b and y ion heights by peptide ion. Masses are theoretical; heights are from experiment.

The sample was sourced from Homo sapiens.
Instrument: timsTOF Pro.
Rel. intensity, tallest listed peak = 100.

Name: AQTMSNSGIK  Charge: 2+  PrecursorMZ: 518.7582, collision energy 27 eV
[605.325,100] y6
[518.293,62] y5
[317.218,56] y3
[404.250,54] y4
[736.366,41] y7
[837.413,38] y8

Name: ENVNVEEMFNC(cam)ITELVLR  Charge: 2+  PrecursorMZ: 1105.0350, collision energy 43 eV
[387.271,100] y3
[1117.603,76] y9
[1264.672,48] y10
[556.273,42] b5
[629.398,40] y5
[288.203,38] y2
[1395.712,37] y11
[500.355,34] y4
[457.204,33] b4
[1653.797,33] y13
[945.398,33] b8
[1092.467,32] b9
[685.315,31] b6
[343.161,29] b3
[730.446,28] y6
[1206.510,26] b10
[814.358,22] b7
[1003.560,18] y8
[843.530,17] y7
[1479.624,8] b12
[1524.755,7] y12
[1580.672,7] b13

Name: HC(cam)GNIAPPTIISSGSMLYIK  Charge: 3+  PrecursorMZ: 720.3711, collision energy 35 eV
[474.721,100] b9++
[298.097,75] b2
[653.282,74] b6
[582.245,71] b5
[754.417,65] y6
[750.335,58] b7
[469.161,57] b4
[753.915,55] y14++
[1211.670,52] y11
[355.118,46] b3
[948.436,42] b9
[1061.520,39] b10
[423.260,38] y3
[985.502,32] y9
[898.470,29] y8
[375.671,26] b7++
[1098.586,13] y10
[327.145,9] b6++

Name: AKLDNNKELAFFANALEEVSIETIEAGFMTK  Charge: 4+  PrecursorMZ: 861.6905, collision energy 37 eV
[654.328,100] y6
[248.160,83] y2
[783.371,75] y7
[824.428,74] b15++
[583.291,60] y5
[945.491,58] b17++
[549.301,55] b10++
[1126.545,42] y10
[1159.605,42] b21++
[1010.013,39] b18++
[997.502,39] y9
[1331.192,35] b24++
[1266.141,34] y23++
[379.201,33] y3
[696.370,30] b12++
[526.269,28] y4
[1451.731,28] y26++
[1326.661,26] y12
[913.474,25] b8
[1244.663,25] b11
[1103.063,22] b20++
[880.970,20] b16++
[731.888,18] b13++
[1026.558,18] b9
[1462.769,17] b13
[656.336,16] b6
[1576.812,16] b14
[788.910,10] b14++
[896.455,9] y8
[1059.547,8] b19++
[1239.629,8] y11

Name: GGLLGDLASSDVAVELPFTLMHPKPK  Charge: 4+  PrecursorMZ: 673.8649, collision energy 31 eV
[606.372,100] y5
[804.453,60] y14++
[768.934,55] y13++
[1308.750,44] y11
[951.544,40] y8
[998.532,29] y18++
[513.267,23] b6

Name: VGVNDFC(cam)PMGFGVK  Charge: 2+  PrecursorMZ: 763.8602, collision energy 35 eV
[735.386,100] y7
[303.203,55] y3
[1157.512,53] y10
[485.235,50] b5
[370.208,40] b4
[895.416,37] y8
[1271.555,36] y11
[507.293,33] y5
[632.304,32] b6
[450.271,30] y4
[256.166,28] b3
[1042.485,15] y9
[1224.518,15] b11
[1427.645,7] y13
[1281.539,6] b12

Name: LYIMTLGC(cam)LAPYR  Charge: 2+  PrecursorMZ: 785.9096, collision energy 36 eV
[277.155,100] b2
[506.272,83] y4
[836.408,79] y7
[779.387,78] y6
[1136.584,65] b10
[949.492,64] y8
[1181.581,62] y10
[435.235,53] y3
[521.279,50] b4
[619.356,49] y5
[952.463,47] b8
[390.239,44] b3
[1050.540,44] y9
[735.411,36] b6
[622.327,28] b5
[1065.547,28] b9
[1294.665,28] y11
[1457.728,17] y12

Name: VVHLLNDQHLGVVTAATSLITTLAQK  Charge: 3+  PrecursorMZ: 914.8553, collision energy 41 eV
[336.203,100] b3
[712.904,87] b13++
[1091.097,72] y21++
[585.325,71] b10++
[1573.916,69] y16
[834.465,61] b16++
[1092.113,59] b21++
[562.371,57] b5
[928.505,56] b18++
[1146.673,56] y11
[613.836,55] b11++
[528.783,53] b9++
[1147.639,53] y22++
[449.287,52] b4
[884.989,51] b17++
[887.556,51] y8
[1034.076,49] y20++
[459.293,44] y4
[791.441,44] b7
[844.004,39] y17++
[798.946,38] b15++
[1199.179,38] b23++
[663.370,36] b12++
[661.388,35] y6
[1417.826,35] y14
[659.882,32] y13++
[974.588,28] y9
[763.428,27] b14++
[1041.589,26] b20++
[1318.758,26] y13
[774.472,24] y7
[919.500,24] b8
[1217.710,24] y12
[444.282,23] y8++
[1204.181,22] y23++
[1234.697,22] b24++
[1056.558,21] b9
[346.208,20] y3
[1325.732,12] b12
[976.562,9] y19++
[1075.636,9] y10

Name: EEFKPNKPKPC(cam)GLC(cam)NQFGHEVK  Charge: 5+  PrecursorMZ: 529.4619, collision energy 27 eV
[949.972,100] y16++
[885.924,84] y15++
[598.327,79] b10++
[559.756,75] y9++
[285.156,71] y5++
[512.283,68] y4
[773.350,67] y13++
[569.304,63] y5
[716.373,28] y6
[958.474,27] y8
[763.395,12] b13++

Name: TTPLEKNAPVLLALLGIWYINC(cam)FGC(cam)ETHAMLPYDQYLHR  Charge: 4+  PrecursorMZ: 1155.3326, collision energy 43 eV
[1344.593,100] y21++
[731.437,85] b14++
[1164.662,59] b11
[873.032,47] b17++
[1104.146,40] b20++
[1206.520,40] y19++
[1204.611,37] y9
[674.895,34] b13++
[1437.633,24] y22++
[966.072,21] b18++
[1494.175,13] y23++
[1263.062,10] y20++
[1522.686,10] y24++

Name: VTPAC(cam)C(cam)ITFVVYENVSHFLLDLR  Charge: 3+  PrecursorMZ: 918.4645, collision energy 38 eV
[457.266,100] y7++
[607.338,74] y10++
[529.244,64] b5
[1277.135,58] y21++
[288.203,50] y2
[550.317,50] y9++
[1033.059,50] y17++
[403.230,47] y3
[753.391,43] y12++
[1113.075,35] y18++
[1228.609,29] y20++
[1193.090,27] y19++
[1213.669,24] y10
[629.398,22] y5
[925.994,19] y15++
[689.275,12] b6
[1000.557,11] y8
[776.466,9] y6
[1604.843,9] y13

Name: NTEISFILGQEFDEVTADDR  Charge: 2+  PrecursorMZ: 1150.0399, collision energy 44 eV
[1494.671,100] y13
[577.258,67] y5
[805.369,67] y7
[805.409,62] b7
[345.140,55] b3
[1324.565,55] y11
[1196.507,36] y10
[290.146,35] y2
[676.326,34] y6
[1623.754,32] b14
[405.173,27] y3
[692.325,27] b6
[1607.755,27] y14
[476.210,26] y4
[458.225,25] b4
[918.493,25] b8
[545.257,24] b5
[1103.573,22] b10
[1381.587,14] y12
[1067.464,11] y9
[1494.711,11] b13

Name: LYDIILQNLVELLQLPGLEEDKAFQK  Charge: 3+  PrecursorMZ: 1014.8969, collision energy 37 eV
[392.182,100] b3
[505.266,84] b4
[1384.760,73] b24++
[1156.628,70] y20++
[1092.599,68] y19++
[687.867,67] y12++
[731.434,66] b6
[929.501,65] y16++
[1269.713,63] y22++
[1213.171,59] y21++
[1540.899,39] b13
[631.325,38] y11++
[582.798,33] y10++
[1383.768,33] y24++
[618.350,30] b5
[865.441,28] y7
[621.372,27] y5
[979.036,13] y17++
[1261.642,11] y11